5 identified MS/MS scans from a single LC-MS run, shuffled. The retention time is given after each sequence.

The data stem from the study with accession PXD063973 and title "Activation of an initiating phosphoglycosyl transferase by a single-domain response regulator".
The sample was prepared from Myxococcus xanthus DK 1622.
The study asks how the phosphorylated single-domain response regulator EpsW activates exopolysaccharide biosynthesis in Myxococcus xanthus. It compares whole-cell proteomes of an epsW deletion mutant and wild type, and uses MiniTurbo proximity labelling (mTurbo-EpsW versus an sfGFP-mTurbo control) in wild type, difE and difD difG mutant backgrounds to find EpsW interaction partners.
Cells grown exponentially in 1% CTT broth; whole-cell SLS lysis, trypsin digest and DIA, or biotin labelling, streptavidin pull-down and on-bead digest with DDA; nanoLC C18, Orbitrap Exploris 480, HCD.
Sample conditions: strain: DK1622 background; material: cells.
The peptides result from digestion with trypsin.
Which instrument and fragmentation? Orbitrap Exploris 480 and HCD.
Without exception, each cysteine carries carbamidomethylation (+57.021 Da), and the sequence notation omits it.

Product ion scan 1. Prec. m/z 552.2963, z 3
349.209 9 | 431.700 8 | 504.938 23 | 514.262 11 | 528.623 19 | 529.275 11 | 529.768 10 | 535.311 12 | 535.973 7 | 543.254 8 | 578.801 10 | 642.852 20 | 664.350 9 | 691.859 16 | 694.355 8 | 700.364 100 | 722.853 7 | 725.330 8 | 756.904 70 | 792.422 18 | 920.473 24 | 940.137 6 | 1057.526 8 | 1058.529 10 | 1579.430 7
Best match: AALN[+0.9840]KVHGAQESVTTK (prob. 0.98)
Matched peaks:
349.209 y(3) +TTK
535.311 y(5) +SV
664.350 y(6) +E
920.473 y(9) +GAQ
1057.526 y(10) +H
529.275 y(10)^2
578.801 y(11)^2 +V
642.852 y(12)^2 +K
700.364 y(13)^2 +N[+0.9840]
756.904 y(14)^2 +L
504.938 y(14)^3
691.859 y(13)-NH3^2
1058.529 y(10)+i
Elution time: 10.7 minutes

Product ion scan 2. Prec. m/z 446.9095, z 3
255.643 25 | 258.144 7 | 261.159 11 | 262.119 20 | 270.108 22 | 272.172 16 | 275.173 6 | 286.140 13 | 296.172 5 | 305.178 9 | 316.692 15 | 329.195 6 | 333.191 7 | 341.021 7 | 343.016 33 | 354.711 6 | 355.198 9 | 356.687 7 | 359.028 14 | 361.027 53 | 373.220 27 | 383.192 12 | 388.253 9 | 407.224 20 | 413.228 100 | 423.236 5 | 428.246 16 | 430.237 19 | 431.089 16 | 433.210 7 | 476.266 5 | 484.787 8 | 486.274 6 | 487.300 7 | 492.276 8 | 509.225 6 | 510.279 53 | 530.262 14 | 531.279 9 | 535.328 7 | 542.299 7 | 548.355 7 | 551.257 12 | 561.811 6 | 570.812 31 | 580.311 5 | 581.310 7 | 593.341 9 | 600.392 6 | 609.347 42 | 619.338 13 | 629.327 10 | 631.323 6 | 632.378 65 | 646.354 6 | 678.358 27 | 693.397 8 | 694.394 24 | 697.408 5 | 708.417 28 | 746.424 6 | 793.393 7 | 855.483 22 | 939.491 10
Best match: TPGDIFVVHTPR (prob. 0.99)
Matched peaks:
272.172 y(2) +PR
373.220 y(3) +T
510.279 y(4) +H
255.643 y(4)^2
609.347 y(5) +V
305.178 y(5)^2
708.417 y(6) +V
354.711 y(6)^2
855.483 y(7) +F
428.246 y(7)^2
484.787 y(8)^2 +I
542.299 y(9)^2 +D
570.812 y(10)^2 +G
619.338 y(11)^2 +P
413.228 y(11)^3
296.172 y(5)-H2O^2
561.811 y(10)-H2O^2
270.108 int PGD
286.140 int GDI
383.192 int PGDI
433.210 int GDIF
530.262 int PGDIF
629.327 int PGDIFV
Elution time: 23.1 minutes

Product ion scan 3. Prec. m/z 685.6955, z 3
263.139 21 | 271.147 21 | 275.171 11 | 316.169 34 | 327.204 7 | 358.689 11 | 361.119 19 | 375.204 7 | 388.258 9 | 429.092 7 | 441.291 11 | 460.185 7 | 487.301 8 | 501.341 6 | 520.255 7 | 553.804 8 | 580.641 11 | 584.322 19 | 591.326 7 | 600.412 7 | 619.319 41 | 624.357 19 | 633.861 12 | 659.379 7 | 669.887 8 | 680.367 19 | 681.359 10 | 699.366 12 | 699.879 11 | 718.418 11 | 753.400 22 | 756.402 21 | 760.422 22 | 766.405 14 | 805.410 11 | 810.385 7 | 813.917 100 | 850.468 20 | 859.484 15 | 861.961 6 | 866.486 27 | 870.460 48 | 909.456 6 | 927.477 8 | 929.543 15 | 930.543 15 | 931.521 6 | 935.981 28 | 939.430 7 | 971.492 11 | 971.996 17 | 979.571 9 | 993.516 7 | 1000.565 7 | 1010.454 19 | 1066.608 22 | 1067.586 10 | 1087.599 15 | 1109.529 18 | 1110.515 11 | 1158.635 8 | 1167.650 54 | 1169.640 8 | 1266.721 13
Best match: LAMLN[+0.9840]NMVTSLLEHQAIR (prob. 0.95)
Matched peaks:
487.301 y(4)
624.357 y(5) +H
753.400 y(6) +E
866.486 y(7) +L
979.571 y(8) +L
1066.608 y(9) +S
1167.650 y(10) +T
584.322 y(10)^2
1266.721 y(11) +V
633.861 y(11)^2
756.402 y(13)^2 +NM
813.917 y(14)^2 +N[+0.9840]
870.460 y(15)^2 +L
580.641 y(15)^3
935.981 y(16)^2 +M
971.492 y(17)^2 +A
316.169 b(3) +LAM
805.410 y(14)-NH3^2
927.477 y(16)-NH3^2
361.119 int N[+0.9840]NM
460.185 int N[+0.9840]NMV
971.996 y(17)^2+i
Elution time: 37.5 minutes

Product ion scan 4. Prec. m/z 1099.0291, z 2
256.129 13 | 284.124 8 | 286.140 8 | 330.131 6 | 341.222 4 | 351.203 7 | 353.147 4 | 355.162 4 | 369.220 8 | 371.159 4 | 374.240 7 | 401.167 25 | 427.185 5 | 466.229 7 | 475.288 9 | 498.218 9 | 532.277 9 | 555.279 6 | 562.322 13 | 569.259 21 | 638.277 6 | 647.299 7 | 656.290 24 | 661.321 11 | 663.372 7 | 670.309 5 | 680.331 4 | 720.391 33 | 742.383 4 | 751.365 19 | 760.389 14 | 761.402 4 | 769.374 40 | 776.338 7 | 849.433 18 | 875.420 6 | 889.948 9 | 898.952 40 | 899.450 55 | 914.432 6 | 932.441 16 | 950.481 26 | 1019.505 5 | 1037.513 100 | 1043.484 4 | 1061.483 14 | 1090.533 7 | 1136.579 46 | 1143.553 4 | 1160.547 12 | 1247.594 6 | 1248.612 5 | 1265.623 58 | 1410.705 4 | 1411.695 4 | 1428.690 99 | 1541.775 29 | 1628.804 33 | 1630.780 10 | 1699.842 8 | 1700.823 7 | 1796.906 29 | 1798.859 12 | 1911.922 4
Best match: ADVDPASLYEVSTEGTSTQVK (prob. 0.99)
Matched peaks:
374.240 y(3) +QVK
475.288 y(4) +T
562.322 y(5) +S
663.372 y(6) +T
720.391 y(7) +G
849.433 y(8) +E
950.481 y(9) +T
1037.513 y(10) +S
1136.579 y(11) +V
1265.623 y(12) +E
1428.690 y(13) +Y
1541.775 y(14) +L
1628.804 y(15) +S
1699.842 y(16) +A
1796.906 y(17) +P
898.952 y(17)^2
1911.922 y(18) +D
286.140 b(3) +ADV
401.167 b(4) +D
498.218 b(5) +P
569.259 b(6) +A
656.290 b(7) +S
769.374 b(8) +L
932.441 b(9) +Y
1061.483 b(10) +E
1160.547 b(11) +V
1019.505 y(10)-H2O
889.948 y(17)-H2O^2
638.277 b(7)-H2O
751.365 b(8)-H2O
914.432 b(9)-H2O
256.129 int PAS
284.124 int DPA
330.131 int DVD
371.159 int DPAS
427.185 int DVDP
532.277 int PASLY
661.321 int PASLYE
899.450 y(17)^2+i
Elution time: 26.3 minutes

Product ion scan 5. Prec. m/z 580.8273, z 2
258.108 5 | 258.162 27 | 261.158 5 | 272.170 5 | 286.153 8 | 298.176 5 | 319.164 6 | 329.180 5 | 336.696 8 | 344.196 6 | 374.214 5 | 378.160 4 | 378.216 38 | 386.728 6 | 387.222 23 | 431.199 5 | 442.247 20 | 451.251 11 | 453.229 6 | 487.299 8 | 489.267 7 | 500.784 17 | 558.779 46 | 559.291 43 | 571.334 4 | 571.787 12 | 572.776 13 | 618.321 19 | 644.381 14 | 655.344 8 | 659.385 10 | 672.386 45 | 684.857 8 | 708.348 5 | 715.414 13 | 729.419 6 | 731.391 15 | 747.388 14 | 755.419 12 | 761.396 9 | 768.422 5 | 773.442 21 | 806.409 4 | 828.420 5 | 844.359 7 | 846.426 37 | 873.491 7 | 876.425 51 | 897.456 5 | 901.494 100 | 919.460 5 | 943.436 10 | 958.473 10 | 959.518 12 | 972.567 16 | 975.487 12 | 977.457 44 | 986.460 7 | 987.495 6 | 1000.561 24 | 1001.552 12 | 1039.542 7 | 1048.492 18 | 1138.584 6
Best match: RMTGLLTQVAA (prob. 0.99)
Matched peaks:
489.267 y(5)
672.386 b(6)
336.696 b(6)^2
387.222 b(7)^2 +T
901.494 b(8) +Q
451.251 b(8)^2
1000.561 b(9) +V
500.784 b(9)^2
755.419 b(7)-H2O
378.216 b(7)-H2O^2
442.247 b(8)-H2O^2
972.567 a(9)
329.180 int TQV
Elution time: 25.7 minutes